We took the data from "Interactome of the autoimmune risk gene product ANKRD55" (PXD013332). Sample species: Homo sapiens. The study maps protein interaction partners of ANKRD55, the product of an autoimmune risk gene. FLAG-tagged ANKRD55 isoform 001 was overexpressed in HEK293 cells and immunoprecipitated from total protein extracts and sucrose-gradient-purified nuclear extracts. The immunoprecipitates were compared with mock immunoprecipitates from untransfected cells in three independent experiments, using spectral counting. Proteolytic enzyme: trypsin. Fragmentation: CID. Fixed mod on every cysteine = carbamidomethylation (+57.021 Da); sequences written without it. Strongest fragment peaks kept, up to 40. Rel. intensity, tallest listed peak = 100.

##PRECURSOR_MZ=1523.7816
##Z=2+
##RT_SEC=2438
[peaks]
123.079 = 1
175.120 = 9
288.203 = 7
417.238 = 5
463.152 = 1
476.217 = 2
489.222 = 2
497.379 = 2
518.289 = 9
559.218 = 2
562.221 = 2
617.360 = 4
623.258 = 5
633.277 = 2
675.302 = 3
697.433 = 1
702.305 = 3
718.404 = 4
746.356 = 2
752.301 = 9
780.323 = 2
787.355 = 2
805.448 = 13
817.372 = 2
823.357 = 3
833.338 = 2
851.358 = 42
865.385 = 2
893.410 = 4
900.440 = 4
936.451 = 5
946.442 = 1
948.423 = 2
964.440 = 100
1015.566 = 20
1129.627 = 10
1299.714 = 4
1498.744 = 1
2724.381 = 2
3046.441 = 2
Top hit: AFADAM[Oxidation]EVIPSTLAENAGLNPISTVTELR (prob. 99%)
Modifications: oxidation on M6; Precursor error: +5.2 ppm; Explained intensity: 86%; Bond coverage: 15 of 28; Taxon: Homo sapiens; Observed mass: 3045.549 Da
Ion assignments:
y1	175.120
y2	288.203
y3	417.238
b5	476.217
y4	518.289
y5	617.360
b6	623.258
y6	718.404
b7	752.301
b8-CH4SO	787.355
y7	805.448
b8-H2O	833.338
b8	851.358
b9-CH4SO	900.440
a9	936.451
b9-H2O	946.442
b9	964.440
y9	1015.566
y10	1129.627
y12	1299.714
b15-CH4SO	1498.744